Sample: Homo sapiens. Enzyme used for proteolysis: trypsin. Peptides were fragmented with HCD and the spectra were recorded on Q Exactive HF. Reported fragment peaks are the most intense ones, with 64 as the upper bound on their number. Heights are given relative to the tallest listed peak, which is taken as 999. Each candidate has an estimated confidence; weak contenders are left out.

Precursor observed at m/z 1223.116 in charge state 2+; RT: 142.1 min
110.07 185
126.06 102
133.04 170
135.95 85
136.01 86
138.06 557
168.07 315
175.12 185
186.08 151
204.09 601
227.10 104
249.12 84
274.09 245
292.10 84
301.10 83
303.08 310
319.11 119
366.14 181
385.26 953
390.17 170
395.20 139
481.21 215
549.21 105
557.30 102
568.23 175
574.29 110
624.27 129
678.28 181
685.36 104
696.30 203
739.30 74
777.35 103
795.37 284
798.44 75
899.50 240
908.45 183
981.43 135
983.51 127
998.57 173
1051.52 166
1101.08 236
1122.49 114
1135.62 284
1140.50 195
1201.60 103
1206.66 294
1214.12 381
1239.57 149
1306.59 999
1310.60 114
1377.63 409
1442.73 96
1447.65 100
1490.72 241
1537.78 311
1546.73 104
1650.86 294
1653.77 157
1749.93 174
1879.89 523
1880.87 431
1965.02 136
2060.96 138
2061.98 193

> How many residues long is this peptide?
22 residues in total.

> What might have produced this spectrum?
EDVHSQVICEVAHVTLQGDPLR
P(correct): 99%

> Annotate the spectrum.
110.07 -> immonium H; 175.12 -> y1; 385.26 -> y3; 481.21 -> b4; 557.30 -> y5; 568.23 -> b5; 678.28 -> b6-H2O; 685.36 -> y6; 696.30 -> b6; 777.35 -> b7-H2O; 795.37 -> b7; 798.44 -> y7; 899.50 -> y8; 908.45 -> b8; 998.57 -> y9; 1051.52 -> y19^2; 1101.08 -> y20^2; 1122.49 -> b10-H2O; 1135.62 -> y10; 1140.50 -> b10; 1206.66 -> y11; 1214.12 -> p-H2O^2; 1239.57 -> b11; 1310.60 -> b12; 1447.65 -> b13; 1537.78 -> y14; 1546.73 -> b14; 1650.86 -> y15; 1749.93 -> y16; 1965.02 -> y18; 2060.96 -> b19; 2061.98 -> b19 iso1

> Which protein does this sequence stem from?
Tyrosine-protein phosphatase non-receptor type substrate 1 (SIRPA, P78324), residues 220 to 241 (not unique: other genes encoding it, 1).

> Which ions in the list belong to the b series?
b4, b5, b6, b7, b8, b10, b11, b12, b13, b14 and b19.

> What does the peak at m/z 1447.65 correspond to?
The signal at m/z 1447.65 is annotated b13: the first 13 residues (EDVHSQVICEVAH), charge 1+.